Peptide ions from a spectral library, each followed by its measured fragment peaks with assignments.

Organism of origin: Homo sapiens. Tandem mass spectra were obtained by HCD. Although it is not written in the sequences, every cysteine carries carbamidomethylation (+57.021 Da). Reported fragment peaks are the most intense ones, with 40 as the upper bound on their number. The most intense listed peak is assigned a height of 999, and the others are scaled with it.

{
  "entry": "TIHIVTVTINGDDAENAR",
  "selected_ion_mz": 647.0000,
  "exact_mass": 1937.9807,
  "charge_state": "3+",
  "m_z": [110.071, 120.081, 129.102, 136.075, 147.113, 157.133, 172.071, 173.128, 175.119, 185.165, 187.144, 213.160, 215.139, 228.134, 244.165, 313.212, 352.198, 360.198, 389.182, 424.255, 465.282, 474.738, 489.239, 498.229, 560.279, 564.350, 665.396, 675.300, 746.454, 781.309, 790.329, 847.353, 847.505, 865.517, 894.398, 926.365, 944.370, 948.465, 961.396, 1079.570],
  "intensity": [232, 269, 299, 444, 198, 252, 179, 189, 211, 528, 504, 296, 264, 191, 531, 409, 382, 364, 291, 216, 434, 489, 577, 183, 696, 495, 304, 702, 462, 302, 337, 825, 782, 287, 269, 191, 448, 458, 999, 191],
  "ion": ["immonium H", "", "", "", "", "", "int(NG)", "", "y(1)", "int(IV-CO)", "a(2)", "int(IV)", "b(2)", "int(IN)", "", "", "b(3)", "y(3)", "", "b(8)-H2O 2+", "b(4)", "", "y(4)", "", "y(5)", "b(5)", "b(6)", "y(6)", "b(7)-H2O", "", "y(7)", "y(8)", "b(8)-H2O", "b(8)", "", "", "y(9)-NH3", "", "y(9)", ""]
}
Confidence: 0.99

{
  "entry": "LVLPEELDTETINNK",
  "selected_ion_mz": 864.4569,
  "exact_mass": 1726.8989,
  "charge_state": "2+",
  "m_z": [110.072, 120.081, 129.103, 130.087, 136.075, 147.113, 183.150, 185.165, 199.108, 201.124, 211.145, 213.160, 227.103, 244.165, 326.244, 356.145, 375.199, 469.233, 488.283, 584.254, 589.330, 692.841, 693.335, 701.838, 718.373, 758.383, 819.420, 823.940, 867.134, 886.405, 934.450, 1011.469, 1047.538, 1048.527, 1176.578, 1305.629, 1385.638, 1402.670, 1485.660, 1516.733],
  "intensity": [97, 155, 288, 115, 116, 223, 62, 494, 134, 76, 59, 999, 268, 150, 99, 205, 180, 124, 62, 114, 126, 94, 100, 806, 72, 338, 181, 145, 65, 61, 190, 56, 149, 63, 183, 102, 61, 538, 99, 57],
  "ion": ["", "", "y(1)-H2O", "y(1)-NH3", "", "y(1)", "int(LP-CO)", "a(2)", "int(PE-CO)", "", "int(LP)", "b(2)", "int(PE)", "", "b(3)", "int(PEE)", "y(3)", "int(LPEE)", "y(4)", "int(PEELD)", "y(5)", "", "", "y(12) 2+", "y(6)", "y(13) 2+", "y(7)", "", "", "", "y(8)", "", "y(9)", "", "y(10)", "y(11)", "y(12)-NH3", "y(12)", "", ""]
}
Confidence: 0.99

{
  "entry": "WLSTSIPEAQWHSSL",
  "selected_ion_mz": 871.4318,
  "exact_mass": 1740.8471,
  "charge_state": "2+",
  "m_z": [120.080, 130.064, 136.075, 147.112, 159.091, 199.179, 200.142, 201.122, 243.305, 255.148, 258.107, 272.175, 283.143, 300.169, 333.210, 353.179, 369.191, 371.190, 387.201, 425.211, 426.194, 443.223, 482.273, 539.258, 557.269, 582.352, 612.278, 629.303, 721.334, 749.337, 818.352, 828.399, 836.361, 974.502, 1036.477, 1054.489, 1167.582, 1254.614, 1355.643, 1442.682],
  "intensity": [210, 47, 157, 44, 250, 134, 102, 49, 44, 226, 55, 476, 41, 235, 56, 43, 143, 114, 110, 44, 57, 188, 42, 47, 104, 102, 42, 100, 61, 177, 52, 107, 132, 56, 126, 999, 111, 45, 40, 294],
  "ion": ["", "", "", "", "immonium W", "", "", "y(2)-H2O", "", "", "", "a(2)", "", "b(2)", "", "", "b(3)-H2O", "", "b(3)", "y(4)-H2O", "int(PEAQ)", "y(4)", "", "", "b(5)-H2O", "", "int(PEAQW)", "y(5)", "", "int(PEAQWH)", "", "y(7)", "", "", "y(9)-H2O", "y(9)", "y(10)", "y(11)", "y(12)", "y(13)"]
}
Confidence: 0.99

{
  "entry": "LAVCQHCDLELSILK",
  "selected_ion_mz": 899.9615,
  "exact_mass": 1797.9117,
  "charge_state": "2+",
  "m_z": [101.071, 102.055, 110.071, 120.081, 129.102, 130.086, 133.043, 136.075, 147.113, 157.133, 175.119, 185.128, 201.123, 242.186, 260.196, 266.124, 284.196, 289.096, 373.280, 460.312, 520.276, 564.293, 573.394, 613.769, 681.348, 704.821, 709.346, 758.367, 807.902, 876.433, 913.434, 984.393, 1090.577, 1097.487, 1226.525, 1227.630, 1228.649, 1339.622, 1408.636, 1426.651],
  "intensity": [158, 139, 364, 447, 895, 446, 224, 512, 999, 190, 243, 653, 242, 146, 900, 225, 197, 158, 175, 357, 430, 232, 188, 388, 160, 296, 218, 312, 261, 157, 148, 212, 341, 206, 454, 360, 189, 232, 305, 171],
  "ion": ["immonium Q", "immonium E", "immonium H", "", "y(1)-H2O", "y(1)-NH3", "immonium C(cam)", "", "y(1)", "a(2)", "", "b(2)", "int(LS)", "y(2)-H2O", "y(2)", "int(QH)", "b(3)", "int(CQ)", "y(3)", "y(4)", "", "", "y(5)", "b(10) 2+", "a(6)", "b(12)-H2O 2+", "b(6)", "y(12) 2+", "y(13) 2+", "", "", "b(8)", "y(9)", "b(9)", "b(10)", "y(10)", "", "b(11)", "b(12)-H2O", "b(12)"]
}
Confidence: 0.99